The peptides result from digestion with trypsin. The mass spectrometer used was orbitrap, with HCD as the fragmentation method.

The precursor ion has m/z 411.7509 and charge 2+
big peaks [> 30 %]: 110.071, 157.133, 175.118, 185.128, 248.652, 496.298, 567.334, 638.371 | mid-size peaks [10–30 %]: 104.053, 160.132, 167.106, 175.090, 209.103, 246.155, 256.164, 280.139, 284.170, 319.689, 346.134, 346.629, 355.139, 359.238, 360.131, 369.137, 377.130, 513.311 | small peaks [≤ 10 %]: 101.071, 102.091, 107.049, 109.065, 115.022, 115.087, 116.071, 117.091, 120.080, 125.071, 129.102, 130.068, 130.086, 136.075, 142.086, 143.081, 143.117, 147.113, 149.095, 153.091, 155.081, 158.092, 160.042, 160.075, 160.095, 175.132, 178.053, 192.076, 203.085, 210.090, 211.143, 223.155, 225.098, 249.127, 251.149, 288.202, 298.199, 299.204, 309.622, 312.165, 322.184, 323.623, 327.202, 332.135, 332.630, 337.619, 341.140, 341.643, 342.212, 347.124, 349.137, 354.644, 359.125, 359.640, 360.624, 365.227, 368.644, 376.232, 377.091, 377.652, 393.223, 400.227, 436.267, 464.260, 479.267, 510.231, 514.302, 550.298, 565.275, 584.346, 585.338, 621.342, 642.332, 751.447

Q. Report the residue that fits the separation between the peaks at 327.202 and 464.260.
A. The residue mass of histidine (H) is 137.059, which matches the gap of 137.058.

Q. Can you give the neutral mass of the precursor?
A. The neutral mass is 821.487 Da, from (m/z − 1.00728) × 2.

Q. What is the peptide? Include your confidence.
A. ALAAHLAR (prob. 0.99)

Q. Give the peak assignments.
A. y1 = 175.118, y2 = 246.155, y3 = 359.238, y4 = 496.298, y4(2+) = 248.652, y5 = 567.334, y5(2+) = 284.170, y6 = 638.371, y6(2+) = 319.689, y7 = 751.447, y7(2+) = 376.232, b2 = 185.128, b3 = 256.164, b4 = 327.202, b5 = 464.260, y1-NH3 = 158.092, y3-NH3 = 342.212, y4-NH3 = 479.267, y6-NH3 = 621.342, a2 = 157.133, a5 = 436.267, int. AA-CO = 115.087, int. AA = 143.081, int. AH = 209.103, int. HL-CO = 223.155, int. HL = 251.149, int. AAH = 280.139, int. AHL = 322.184, int. LAAH = 393.223, immonium H = 110.071

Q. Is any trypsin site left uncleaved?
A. No site was missed.